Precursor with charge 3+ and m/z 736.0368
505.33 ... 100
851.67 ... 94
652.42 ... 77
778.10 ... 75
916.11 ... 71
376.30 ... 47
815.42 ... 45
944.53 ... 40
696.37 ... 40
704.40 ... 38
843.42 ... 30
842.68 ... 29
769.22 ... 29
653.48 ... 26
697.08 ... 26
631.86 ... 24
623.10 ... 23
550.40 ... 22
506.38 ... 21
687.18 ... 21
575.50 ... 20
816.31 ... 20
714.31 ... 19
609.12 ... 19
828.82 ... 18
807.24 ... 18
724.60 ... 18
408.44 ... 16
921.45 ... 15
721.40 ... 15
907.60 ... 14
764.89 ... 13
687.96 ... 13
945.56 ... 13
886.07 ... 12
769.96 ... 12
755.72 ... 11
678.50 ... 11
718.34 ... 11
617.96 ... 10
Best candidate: HDIAIQENGNGLEYFEK[+229.1629]
Match probability: 99%
Modified residues: a TMT 6/10/11-plex tag on K17 | Calculated monoisotopic mass: 2205.0905 Da | Error: -0.9 ppm | Matched intensity: 69% | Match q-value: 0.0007 | Source protein: Amidophosphoribosyltransferase (Ppat, Q8CIH9) | Position in protein: 483-499 | Protein's organism: Mus musculus | Neutral mass: 2205.089 Da
Marked peaks:
y1+: 376.30
y4++: 408.44
y2+: 505.33
y2+ isotope: 506.38
b5+: 550.40
b11++: 575.50
b12++: 631.86
y3+: 652.42
y3+ isotope: 653.48
b6+: 678.50
b13++: 696.37
y11++: 764.89
b14++: 778.10
y4+: 815.42
y4+ isotope: 816.31
y12++: 828.82
b15++: 851.67
b16++: 916.11
b8+: 921.45
y5+: 944.53
y5+ isotope: 945.56

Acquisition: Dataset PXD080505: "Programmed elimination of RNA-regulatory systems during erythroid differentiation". Species in the dataset: Homo sapiens and Mus musculus. Sorted reticulocytes lysed in urea, reduced/alkylated, chloroform-methanol precipitated, Trypsin/LysC digested, TMT labeled, pooled, basic pH reversed-phase fractionated (12 fractions), nanoLC on Accucore C18, Orbitrap Lumos/Ascend with FAIMS in SPS-MS3 mode. The sample: material: sorted blood reticulocytes; method: TMT multiplexed, SPS-MS3 with FAIMS; fraction: BPRP fraction 06. Enzymatic digestion was performed using trypsin. Fragmented by CID. Fragment tolerance: 0.5 m/z.